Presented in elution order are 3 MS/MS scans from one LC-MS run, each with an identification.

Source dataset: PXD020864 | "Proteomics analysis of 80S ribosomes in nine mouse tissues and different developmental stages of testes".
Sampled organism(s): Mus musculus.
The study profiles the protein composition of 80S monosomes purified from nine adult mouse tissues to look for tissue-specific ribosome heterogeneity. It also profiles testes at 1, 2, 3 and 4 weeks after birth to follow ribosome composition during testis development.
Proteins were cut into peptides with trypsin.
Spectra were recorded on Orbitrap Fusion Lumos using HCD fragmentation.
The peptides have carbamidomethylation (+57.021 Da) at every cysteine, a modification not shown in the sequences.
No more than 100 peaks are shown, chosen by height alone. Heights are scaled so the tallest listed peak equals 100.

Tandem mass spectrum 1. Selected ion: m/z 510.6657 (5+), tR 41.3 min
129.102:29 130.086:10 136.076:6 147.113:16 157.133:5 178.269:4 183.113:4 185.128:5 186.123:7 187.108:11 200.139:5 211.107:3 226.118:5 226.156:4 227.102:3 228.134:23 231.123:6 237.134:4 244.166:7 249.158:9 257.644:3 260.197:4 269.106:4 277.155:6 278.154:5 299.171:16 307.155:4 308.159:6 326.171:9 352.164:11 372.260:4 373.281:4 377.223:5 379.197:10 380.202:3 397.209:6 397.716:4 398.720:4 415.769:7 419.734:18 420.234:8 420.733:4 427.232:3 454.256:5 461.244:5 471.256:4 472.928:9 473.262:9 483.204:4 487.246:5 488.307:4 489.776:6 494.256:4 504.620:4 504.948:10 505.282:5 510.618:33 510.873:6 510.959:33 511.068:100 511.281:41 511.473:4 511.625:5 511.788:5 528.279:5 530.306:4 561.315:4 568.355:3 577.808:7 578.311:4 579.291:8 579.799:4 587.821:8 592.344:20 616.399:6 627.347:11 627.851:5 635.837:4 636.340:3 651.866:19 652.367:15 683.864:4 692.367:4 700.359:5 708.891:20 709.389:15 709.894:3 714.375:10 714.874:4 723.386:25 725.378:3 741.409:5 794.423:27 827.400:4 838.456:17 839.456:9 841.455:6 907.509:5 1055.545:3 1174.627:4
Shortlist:
* DVHMPKHPELADKNVPNLHVMK [confident, 98%]
Ions assigned:
147.11 → y_1+
278.15 → y_2+
377.22 → y_3+
257.64 → y_4++
741.41 → y_6+
838.46 → y_7+
419.73 → y_7++
352.16 → b_3+
483.20 → b_4+
129.10 → y_1-H2O+
130.09 → y_1-NH3+
827.40 → b_7-H2O+
187.11 → a_2+
420.23 → y_7++ iso1
420.73 → y_7++ iso2
839.46 → y_7+ iso1

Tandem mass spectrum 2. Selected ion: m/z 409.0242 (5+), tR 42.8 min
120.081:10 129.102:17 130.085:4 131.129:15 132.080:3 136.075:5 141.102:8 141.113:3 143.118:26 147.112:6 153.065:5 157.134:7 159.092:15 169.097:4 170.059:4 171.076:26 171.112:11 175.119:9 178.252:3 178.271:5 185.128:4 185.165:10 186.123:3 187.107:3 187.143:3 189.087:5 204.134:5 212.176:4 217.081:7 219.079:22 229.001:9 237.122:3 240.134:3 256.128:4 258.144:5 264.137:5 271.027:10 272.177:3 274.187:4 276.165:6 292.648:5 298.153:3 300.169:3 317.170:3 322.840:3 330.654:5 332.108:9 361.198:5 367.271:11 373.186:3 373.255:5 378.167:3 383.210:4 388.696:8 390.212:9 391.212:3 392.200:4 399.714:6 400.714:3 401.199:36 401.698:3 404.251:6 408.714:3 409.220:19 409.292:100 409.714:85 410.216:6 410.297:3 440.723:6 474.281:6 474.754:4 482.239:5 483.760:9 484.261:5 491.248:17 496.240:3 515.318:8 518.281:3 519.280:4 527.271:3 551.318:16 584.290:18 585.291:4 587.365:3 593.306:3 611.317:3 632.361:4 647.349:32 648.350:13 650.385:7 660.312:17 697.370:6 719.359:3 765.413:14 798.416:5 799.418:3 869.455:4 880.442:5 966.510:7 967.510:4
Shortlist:
* VLWKFDGKTPATLGHNTR [confident, 99%]
Ions assigned:
175.12 → y_1+
276.17 → y_2+
390.21 → y_3+
527.27 → y_4+
264.14 → y_4++
584.29 → y_5+
292.65 → y_5++
697.37 → y_6+
798.42 → y_7+
399.71 → y_7++
869.46 → y_8+
966.51 → y_9+
483.76 → y_9++
322.84 → y_9+++
373.19 → y_3-NH3+
474.75 → y_9-H2O++
185.17 → a_2+
409.22 → internal-TLGH
120.08 → imm. F
159.09 → imm. W
391.21 → y_3+ iso1
484.26 → y_9++ iso1
585.29 → y_5+ iso1
799.42 → y_7+ iso1
967.51 → y_9+ iso1

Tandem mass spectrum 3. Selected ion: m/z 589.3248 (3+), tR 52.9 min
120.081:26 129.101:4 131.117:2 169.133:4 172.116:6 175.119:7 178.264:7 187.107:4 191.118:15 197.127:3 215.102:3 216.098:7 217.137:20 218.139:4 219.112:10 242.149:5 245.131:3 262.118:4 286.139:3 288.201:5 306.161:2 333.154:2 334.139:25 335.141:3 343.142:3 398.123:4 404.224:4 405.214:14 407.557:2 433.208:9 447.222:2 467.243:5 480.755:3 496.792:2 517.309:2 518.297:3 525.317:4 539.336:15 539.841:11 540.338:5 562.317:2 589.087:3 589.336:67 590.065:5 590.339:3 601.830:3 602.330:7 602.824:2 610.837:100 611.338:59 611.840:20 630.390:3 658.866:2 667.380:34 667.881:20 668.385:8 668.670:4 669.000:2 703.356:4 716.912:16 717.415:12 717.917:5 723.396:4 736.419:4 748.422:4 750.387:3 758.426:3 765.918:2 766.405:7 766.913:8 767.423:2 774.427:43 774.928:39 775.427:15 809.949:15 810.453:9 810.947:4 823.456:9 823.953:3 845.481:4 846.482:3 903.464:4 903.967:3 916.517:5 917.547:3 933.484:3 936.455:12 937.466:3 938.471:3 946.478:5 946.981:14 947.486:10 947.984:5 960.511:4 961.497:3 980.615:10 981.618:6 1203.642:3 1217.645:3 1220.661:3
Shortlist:
* FADVIPMNLPHRVTR [probable, 90%]
Ions assigned:
175.12 → y_1+
496.79 → y_8++
562.32 → y_9++
1220.66 → y_10+
610.84 → y_10++
667.38 → y_11++
716.91 → y_12++
774.43 → y_13++
809.95 → y_14++
219.11 → b_2+
334.14 → b_3+
433.21 → b_4+
748.42 → y_6-NH3+
1203.64 → y_10-NH3+
601.83 → y_10-H2O++
602.33 → y_10-NH3++
658.87 → y_11-NH3++
765.92 → y_13-NH3++
191.12 → a_2+
405.21 → a_4+
187.11 → internal-DV-CO
215.10 → internal-DV
286.14 → internal-ADV
343.14 → internal-PMN
120.08 → imm. F
335.14 → b_3+ iso1
611.34 → y_10++ iso1
611.84 → y_10++ iso2
667.88 → y_11++ iso1
668.39 → y_11++ iso2
717.42 → y_12++ iso1
717.92 → y_12++ iso2
774.93 → y_13++ iso1
775.43 → y_13++ iso2
810.45 → y_14++ iso1
Likely interfering peptide: FNASQLITQR, charge 2, m/z 589.32; its peaks: b_2+ 262.12, b_3+ 333.15, y_3+ 404.22, y_4+ 517.31, y_5+ 630.39, y_7+ 845.48, y_8+ 916.52